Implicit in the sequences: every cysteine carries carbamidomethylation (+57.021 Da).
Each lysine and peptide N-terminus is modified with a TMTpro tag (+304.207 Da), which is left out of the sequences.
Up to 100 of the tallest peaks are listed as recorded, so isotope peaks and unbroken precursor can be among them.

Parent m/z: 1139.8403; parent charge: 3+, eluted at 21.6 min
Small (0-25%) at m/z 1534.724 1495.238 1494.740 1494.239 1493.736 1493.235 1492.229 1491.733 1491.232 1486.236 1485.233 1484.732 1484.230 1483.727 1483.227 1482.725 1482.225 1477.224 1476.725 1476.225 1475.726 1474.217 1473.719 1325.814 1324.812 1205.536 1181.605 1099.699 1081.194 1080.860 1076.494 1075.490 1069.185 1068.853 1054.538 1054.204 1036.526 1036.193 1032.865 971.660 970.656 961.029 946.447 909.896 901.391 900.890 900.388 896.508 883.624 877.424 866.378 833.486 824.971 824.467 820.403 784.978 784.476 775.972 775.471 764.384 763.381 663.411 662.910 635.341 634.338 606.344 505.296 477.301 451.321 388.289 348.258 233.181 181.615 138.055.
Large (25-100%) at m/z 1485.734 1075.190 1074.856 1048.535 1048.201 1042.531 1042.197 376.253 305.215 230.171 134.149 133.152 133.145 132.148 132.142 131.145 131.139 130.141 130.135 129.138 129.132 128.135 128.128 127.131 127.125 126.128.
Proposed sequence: AEEEGGS(ph)EEEGS(ph)DRS(ph)PQESKK (98%)
PTMs: phosphorylation on S7, phosphorylation on S12 and phosphorylation on S15; Molecular formula: C112[13C]21H219N30[15N]6O61P3; Precursor mass error: +3.2 ppm; Intensity explained: 64%; Species: Mus musculus; Order not shown by the fragments: S7-D13, R14-S15, P16-Q17
Fragment assignments:
ion	m/z
y1	451.321
y2	883.624
y3	970.656
y4	1099.699
y6	1324.812
y6++	662.910
y8++	824.467
b1	376.253
b2	505.296
b3	634.338
b4	763.381
b5	820.403
b6	877.424
y8-H3PO4++	775.471
b7-H3PO4	946.447
b8-H3PO4	1075.490
a1	348.258
a2	477.301
a3	606.344
intact tag	305.215
reporter	126.128
reporter	127.125
reporter	127.131
reporter	128.128
reporter	128.135
reporter	129.132
reporter	129.138
reporter	130.135
reporter	130.141
reporter	131.139
reporter	131.145
reporter	132.142
reporter	132.148
reporter	133.145
reporter	133.152
reporter	134.149
b3 M+1	635.341
y6++ M+1	663.411
b4 M+1	764.384
y8-H3PO4++ M+1	775.972
y8++ M+1	824.971
y3 M+1	971.660
b8-H3PO4 M+1	1076.494
y6 M+1	1325.814

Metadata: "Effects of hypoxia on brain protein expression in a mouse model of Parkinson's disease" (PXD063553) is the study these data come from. Material from Mus musculus was analysed. Conditions of this sample: strain: C57BL/6J; material: substantia nigra; extract: phosphopeptide enrichment (Fe-NTA); method: TMTpro multiplex, Orbitrap LC-MS/MS; mixed conditions: alpha-synuclein monomer or preformed fibril injection, normoxia (21% oxygen) or hypoxia (11% oxygen). Digestion was done with trypsin. Fragmentation type: HCD.